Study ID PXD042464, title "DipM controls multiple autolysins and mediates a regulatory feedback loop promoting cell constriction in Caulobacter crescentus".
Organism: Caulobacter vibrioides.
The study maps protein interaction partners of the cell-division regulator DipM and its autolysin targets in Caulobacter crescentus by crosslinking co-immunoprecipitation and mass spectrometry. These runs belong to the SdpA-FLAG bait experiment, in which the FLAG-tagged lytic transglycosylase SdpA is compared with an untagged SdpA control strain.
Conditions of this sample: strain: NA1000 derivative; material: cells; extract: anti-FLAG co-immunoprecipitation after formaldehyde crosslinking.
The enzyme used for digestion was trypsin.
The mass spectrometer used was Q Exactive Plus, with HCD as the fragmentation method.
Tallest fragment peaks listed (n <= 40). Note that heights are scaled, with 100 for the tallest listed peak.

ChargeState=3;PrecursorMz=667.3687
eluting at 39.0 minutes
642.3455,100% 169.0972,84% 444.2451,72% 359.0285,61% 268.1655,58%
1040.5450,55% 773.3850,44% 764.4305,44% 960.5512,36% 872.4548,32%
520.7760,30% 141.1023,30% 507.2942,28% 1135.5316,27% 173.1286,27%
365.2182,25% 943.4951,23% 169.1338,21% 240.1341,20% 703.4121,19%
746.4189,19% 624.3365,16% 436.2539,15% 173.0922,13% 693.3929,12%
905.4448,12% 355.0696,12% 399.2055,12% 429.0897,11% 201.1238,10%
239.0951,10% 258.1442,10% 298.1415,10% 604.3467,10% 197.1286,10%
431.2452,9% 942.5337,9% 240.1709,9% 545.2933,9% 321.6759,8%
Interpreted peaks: 444.25 is y4, 545.29 is y5, 642.35 is y6, 321.68 is y6^2, 773.39 is y7, 872.45 is y8, 943.50 is y9, 1040.55 is y10, 520.78 is y10^2, 258.14 is b2, 693.39 is b7, 764.43 is b8, 431.25 is b9^2, 960.55 is b10, 624.34 is y6-H2O, 240.13 is b2-H2O, 169.10 is b3-H2O^2, 604.35 is b6-H2O, 746.42 is b8-H2O, 942.53 is b10-H2O, 169.13 is internal PV-CO, 197.13 is internal PV, 268.17 is internal PAV, 298.14 is internal PAE, 365.22 is internal PPAV, 399.21 is internal PAVM, 436.25 is internal PPAVA, 507.29 is internal PPAVAA
Matches:
- EKPPAVAAPVPAVMPTPAEK - 99%
Calculated mass: 1999.0812 Da; Mass error: +1.5 ppm; Share of listed intensity explained: 77%; Bond coverage: 11 of 19; Source protein: Peptidase, M16 family (CCNA_03699, A0A0H3CC94); Residues: 493-512; Organism: Caulobacter vibrioides; Precursor neutral mass: 1999.084 Da